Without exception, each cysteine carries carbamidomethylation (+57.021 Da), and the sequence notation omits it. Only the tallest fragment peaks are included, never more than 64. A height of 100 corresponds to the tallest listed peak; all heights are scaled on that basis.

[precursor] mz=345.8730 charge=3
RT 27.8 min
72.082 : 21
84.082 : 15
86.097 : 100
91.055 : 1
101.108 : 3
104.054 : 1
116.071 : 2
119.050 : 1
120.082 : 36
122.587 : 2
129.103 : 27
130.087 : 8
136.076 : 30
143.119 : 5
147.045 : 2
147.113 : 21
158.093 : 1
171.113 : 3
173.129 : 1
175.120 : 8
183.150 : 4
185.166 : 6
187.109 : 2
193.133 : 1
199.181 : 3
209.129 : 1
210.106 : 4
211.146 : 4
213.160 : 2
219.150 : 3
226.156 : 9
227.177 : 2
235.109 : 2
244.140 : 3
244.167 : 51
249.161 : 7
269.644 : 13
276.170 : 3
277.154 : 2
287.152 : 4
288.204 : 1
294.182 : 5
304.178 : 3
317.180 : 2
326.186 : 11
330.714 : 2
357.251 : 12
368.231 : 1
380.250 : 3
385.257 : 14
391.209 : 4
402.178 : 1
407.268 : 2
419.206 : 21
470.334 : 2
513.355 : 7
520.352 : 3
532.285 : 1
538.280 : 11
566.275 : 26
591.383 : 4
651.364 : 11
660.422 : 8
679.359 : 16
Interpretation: FRDFLLPK, 0.99
Modifications: none
Formula: C51H78N12O11
Precursor mass error: +5.7 ppm
Matched intensity: 68%
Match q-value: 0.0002
Protein match: Cytochrome P450 family 2 subfamily A member 13 (LOC100146413, A0A3Q2HJW9)
Protein's organism: Equus caballus
Neutral mass: 1034.597 Da
Residues whose order the peaks leave open: F1-R2
Interpreted peaks: {"84.082": "imm. K-NH3", "86.097": "imm. L/I", "101.108": "imm. K", "120.082": "imm. F", "122.587": "y(2)^2", "129.103": "y(1)-H2O", "130.087": "y(1)-NH3", "147.113": "y(1)", "183.150": "LP-CO internal", "199.181": "LL-CO internal", "210.106": "b(3)^2", "211.146": "LP internal", "226.156": "y(2)-H2O", "227.177": "LL internal", "244.167": "y(2)", "287.152": "b(2)-NH3", "304.178": "b(2)", "357.251": "y(3)", "391.209": "a(3)", "402.178": "b(3)-NH3", "419.206": "b(3)", "470.334": "y(4)", "538.280": "a(4)", "566.275": "b(4)", "651.364": "a(5)", "679.359": "b(5)"}

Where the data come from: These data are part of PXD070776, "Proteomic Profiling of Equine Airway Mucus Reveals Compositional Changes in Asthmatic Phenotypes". Sample origin: Equus caballus. Sample details: material: airway mucus from bronchoalveolar lavage fluid; extract: Alcian Blue precipitated mucus pellet, FASP tryptic digest. Digested with trypsin. The measurements used Q Exactive HF as the mass spectrometer and HCD for fragmentation.